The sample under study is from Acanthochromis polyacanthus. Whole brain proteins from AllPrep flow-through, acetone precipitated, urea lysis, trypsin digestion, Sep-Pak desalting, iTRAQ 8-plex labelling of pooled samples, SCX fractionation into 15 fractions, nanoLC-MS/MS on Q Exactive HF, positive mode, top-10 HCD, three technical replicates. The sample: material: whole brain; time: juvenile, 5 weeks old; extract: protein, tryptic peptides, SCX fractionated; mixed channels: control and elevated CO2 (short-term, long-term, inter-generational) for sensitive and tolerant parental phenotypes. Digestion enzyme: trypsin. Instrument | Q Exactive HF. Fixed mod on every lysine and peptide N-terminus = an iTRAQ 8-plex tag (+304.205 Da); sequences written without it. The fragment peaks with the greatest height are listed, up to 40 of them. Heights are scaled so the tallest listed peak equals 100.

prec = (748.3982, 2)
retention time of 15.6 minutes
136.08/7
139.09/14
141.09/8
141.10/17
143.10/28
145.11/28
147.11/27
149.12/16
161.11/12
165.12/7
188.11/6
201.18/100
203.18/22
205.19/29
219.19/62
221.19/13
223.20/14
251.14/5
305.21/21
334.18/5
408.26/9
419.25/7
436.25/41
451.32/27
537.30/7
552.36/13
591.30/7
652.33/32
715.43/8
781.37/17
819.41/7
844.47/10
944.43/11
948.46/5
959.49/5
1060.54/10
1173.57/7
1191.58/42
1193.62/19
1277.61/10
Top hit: MTDEYTK (prob. 99%)
Elemental formula: C51[13C]14H106N14[15N]2O21S; Mass error: -2.1 ppm; Matched intensity: 30%; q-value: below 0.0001; Observed mass: 1494.782 Da; Residues whose order the peaks leave open: none
Assignments:
immonium Y 136.08
intact tag 305.21
a1 408.26
b1 436.25
y1 451.32
b2 537.30
y2 552.36
b3 652.33
y3 715.43
b4 781.37
y4 844.47
b5 944.43
y5 959.49
y6 1060.54